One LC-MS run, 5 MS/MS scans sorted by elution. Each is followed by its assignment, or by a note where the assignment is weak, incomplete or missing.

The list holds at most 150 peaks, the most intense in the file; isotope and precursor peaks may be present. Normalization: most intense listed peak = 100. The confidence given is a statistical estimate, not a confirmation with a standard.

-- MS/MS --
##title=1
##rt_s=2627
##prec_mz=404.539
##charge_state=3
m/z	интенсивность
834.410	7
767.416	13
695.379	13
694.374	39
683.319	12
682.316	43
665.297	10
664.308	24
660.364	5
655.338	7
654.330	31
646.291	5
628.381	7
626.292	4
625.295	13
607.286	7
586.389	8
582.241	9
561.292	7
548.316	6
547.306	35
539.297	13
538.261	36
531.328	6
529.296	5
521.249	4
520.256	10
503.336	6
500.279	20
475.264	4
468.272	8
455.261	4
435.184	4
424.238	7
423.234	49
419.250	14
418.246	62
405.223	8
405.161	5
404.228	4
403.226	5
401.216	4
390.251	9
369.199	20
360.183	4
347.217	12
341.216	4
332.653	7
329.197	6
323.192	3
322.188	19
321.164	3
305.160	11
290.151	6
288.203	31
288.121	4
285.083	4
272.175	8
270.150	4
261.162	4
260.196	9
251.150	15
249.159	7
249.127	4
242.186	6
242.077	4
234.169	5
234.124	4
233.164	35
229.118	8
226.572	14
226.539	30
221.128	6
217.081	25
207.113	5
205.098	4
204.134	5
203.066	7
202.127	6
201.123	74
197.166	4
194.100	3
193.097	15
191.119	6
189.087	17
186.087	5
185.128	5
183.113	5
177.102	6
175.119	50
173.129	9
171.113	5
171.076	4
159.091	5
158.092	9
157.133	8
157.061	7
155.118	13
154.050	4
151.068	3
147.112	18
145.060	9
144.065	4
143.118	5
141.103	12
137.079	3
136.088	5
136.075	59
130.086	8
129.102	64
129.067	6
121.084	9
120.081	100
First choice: DLSEIDAVGHR
Posterior probability: 85%
Elemental formula: C50H82N16O19
Bonds covered: 6 of 10
Source protein: Acetate kinase (ackA, A0ABX5QPL8)
Protein's organism: Fervidobacterium changbaicum
Measured neutral mass: 1210.595 Da
Fragment ions: y1-NH3 at 158.092; y1 at 175.119; a2 at 201.123; a2 isotope at 202.127; b2 at 229.118; y3 at 369.199; y4 at 468.272; y6 at 654.330; y6 isotope at 655.338; y7 at 767.416

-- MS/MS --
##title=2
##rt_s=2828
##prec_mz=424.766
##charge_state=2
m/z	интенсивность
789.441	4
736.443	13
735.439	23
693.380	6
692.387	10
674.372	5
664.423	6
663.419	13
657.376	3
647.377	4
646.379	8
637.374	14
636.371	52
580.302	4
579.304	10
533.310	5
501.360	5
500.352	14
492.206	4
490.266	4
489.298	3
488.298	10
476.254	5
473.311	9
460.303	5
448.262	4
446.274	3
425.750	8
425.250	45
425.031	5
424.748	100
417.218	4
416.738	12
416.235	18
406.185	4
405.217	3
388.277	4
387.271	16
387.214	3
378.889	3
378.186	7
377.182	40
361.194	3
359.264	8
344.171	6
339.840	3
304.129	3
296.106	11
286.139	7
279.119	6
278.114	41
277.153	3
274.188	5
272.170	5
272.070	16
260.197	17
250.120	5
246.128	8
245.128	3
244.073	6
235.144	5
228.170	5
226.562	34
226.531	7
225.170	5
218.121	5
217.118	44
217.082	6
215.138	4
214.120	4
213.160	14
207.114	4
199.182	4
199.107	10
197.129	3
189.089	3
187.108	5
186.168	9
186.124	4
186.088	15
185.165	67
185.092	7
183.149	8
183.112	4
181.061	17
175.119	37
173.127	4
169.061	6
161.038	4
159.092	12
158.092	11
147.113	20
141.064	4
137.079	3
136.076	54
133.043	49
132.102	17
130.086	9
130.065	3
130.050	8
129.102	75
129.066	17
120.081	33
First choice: LVYNVLK
Posterior probability: 90%
Elemental formula: C41H69N9O10
Bonds covered: 6 of 6
Source protein: Large ribosomal subunit protein uL22 (rplV, A0ABX5QRW4)
Protein's organism: Fervidobacterium changbaicum
Measured neutral mass: 847.517 Da
Fragment ions: y1-H2O at 129.102; y1-NH3 at 130.086; immonium Y at 136.076; immonium Y isotope at 137.079; y1 at 147.113; a2 at 185.165; a2 isotope at 186.168; b2 at 213.160; y2 at 260.197; y3 at 359.264; internal VYN at 377.182; internal VYN isotope at 378.186; y4 at 473.311; internal VYNV at 476.254; b4 at 490.266; y5 at 636.371; y5 isotope at 637.374; y6 at 735.439; y6 isotope at 736.443

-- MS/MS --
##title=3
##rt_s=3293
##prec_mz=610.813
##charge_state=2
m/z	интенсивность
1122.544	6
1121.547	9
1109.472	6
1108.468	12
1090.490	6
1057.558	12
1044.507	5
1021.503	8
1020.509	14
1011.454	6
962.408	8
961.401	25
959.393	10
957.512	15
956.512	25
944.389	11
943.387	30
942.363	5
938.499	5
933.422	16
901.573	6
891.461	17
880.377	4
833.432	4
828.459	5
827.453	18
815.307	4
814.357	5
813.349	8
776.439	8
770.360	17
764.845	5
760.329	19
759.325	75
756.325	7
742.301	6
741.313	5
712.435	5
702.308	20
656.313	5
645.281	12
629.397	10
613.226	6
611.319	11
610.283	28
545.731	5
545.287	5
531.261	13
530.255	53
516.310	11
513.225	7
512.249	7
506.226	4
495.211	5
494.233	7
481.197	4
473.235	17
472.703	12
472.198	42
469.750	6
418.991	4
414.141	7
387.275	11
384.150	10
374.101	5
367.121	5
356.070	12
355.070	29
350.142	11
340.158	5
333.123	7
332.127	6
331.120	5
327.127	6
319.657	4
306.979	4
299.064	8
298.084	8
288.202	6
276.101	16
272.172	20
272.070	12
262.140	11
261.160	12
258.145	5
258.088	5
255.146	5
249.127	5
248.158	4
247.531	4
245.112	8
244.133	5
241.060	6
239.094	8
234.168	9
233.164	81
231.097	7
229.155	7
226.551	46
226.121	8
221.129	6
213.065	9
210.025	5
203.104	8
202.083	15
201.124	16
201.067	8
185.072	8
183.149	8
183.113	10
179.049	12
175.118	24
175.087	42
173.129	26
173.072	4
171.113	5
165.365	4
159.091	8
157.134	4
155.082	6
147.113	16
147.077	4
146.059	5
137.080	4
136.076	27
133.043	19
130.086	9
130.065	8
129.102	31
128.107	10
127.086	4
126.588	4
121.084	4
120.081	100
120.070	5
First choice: VTEDM[Oxidation]LEVLR
Posterior probability: 90%
Elemental formula: C51H89N13O19S
Bonds covered: 9 of 9
Source protein: Probable butyrate kinase (buk, A0ABX5QPX2)
Protein's organism: Fervidobacterium changbaicum
Measured neutral mass: 1219.611 Da
Fragment ions: a2 at 173.129; y1 at 175.118; b2-H2O at 183.113; b2 at 201.124; y2 at 288.202; y3 at 387.275; y4 at 516.310; y5 at 629.397; y6-CH4SO at 712.435; b7-CH4SO at 770.360; y6 at 776.439; y7 at 891.461; b8 at 933.422; y8 at 1020.509; y9-CH4SO at 1057.558; y9 at 1121.547; y9 isotope at 1122.544

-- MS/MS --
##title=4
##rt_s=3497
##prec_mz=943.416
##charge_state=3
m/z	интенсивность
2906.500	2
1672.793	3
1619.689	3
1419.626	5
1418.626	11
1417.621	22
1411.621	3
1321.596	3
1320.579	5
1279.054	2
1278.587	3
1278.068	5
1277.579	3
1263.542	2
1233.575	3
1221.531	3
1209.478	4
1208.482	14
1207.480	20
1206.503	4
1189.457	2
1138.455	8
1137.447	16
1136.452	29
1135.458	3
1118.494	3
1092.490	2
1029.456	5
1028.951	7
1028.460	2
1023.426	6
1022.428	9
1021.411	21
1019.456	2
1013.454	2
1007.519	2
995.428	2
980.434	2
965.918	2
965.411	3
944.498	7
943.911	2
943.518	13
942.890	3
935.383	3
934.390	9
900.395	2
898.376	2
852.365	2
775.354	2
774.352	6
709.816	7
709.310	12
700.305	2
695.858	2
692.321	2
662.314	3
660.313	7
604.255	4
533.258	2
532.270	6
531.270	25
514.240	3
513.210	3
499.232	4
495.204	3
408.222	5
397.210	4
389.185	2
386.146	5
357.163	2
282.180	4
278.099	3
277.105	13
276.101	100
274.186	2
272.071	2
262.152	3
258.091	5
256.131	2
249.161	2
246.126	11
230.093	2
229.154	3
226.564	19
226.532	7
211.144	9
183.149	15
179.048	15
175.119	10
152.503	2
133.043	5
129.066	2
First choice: no confident match
Measured neutral mass: 2827.226 Da

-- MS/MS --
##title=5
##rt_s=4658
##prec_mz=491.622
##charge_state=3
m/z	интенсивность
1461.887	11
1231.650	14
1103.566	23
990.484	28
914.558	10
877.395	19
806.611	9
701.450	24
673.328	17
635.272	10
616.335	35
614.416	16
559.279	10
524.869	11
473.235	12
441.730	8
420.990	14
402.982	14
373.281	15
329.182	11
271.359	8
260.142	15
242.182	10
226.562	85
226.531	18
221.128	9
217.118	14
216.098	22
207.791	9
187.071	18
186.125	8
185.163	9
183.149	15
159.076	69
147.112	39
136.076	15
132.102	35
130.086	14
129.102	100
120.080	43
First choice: DAMKINVSQILLK
Posterior probability: 98%
Elemental formula: C65H117N17O19S
Bonds covered: 7 of 12
Source protein: Protein-glutamate methylesterase/protein-glutamine glutaminase (cheB, A0ABX5QRE9)
Protein's organism: Fervidobacterium changbaicum
Measured neutral mass: 1471.844 Da
Fragment ions: y1-H2O at 129.102; y1-NH3 at 130.086; y1 at 147.112; a2 at 159.076; b2 at 187.071; y2-H2O at 242.182; internal SQI at 329.182; y3 at 373.281; b5 at 559.279; y5 at 614.416; b6 at 673.328; y6 at 701.450; y8 at 914.558

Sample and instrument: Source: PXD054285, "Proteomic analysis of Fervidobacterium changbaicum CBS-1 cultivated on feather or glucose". Source species: Fervidobacterium changbaicum. Recorded for this sample: strain: CBS-1; genome: CP026721. Cleaved with trypsin. Instrument: Orbitrap Exploris 480.